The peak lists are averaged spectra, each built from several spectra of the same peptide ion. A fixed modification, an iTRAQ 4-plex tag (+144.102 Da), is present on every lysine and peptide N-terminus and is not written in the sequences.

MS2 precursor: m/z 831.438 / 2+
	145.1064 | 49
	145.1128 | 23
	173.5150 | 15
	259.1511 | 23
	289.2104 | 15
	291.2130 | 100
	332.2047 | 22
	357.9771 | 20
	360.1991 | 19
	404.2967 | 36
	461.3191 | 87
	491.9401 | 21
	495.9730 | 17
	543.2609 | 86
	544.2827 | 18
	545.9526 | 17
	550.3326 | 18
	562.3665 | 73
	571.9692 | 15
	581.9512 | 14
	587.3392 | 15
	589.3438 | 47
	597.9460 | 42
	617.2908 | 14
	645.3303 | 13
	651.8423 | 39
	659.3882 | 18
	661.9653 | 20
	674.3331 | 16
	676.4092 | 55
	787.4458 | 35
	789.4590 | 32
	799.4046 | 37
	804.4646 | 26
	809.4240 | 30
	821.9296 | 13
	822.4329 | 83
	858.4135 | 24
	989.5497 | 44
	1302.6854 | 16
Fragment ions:
291.2130  y1
404.2967  y2
461.3191  y3
562.3665  y4
676.4092  y5
804.4646  y6
989.5497  y8
1302.6854  y11
651.8423  y11++
259.1511  b1
360.1991  b2
544.2827  b4
858.4135  b7
659.3882  y5-NH3
787.4458  y6-NH3
332.2047  a2
822.4329  precursor-H2O++
145.1064  intact tag
Best match: NTPSEGQQNTGLK
Match probability: 99%
Chemical formula: C63[13C]6H116N20[15N]2O25
Explained intensity: 59%
Bond coverage: 10 of 12
Stretches of unproven order: P3-S4, G6-Q7

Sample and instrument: Derived from Plasmodium falciparum. Dissociation method: HCD.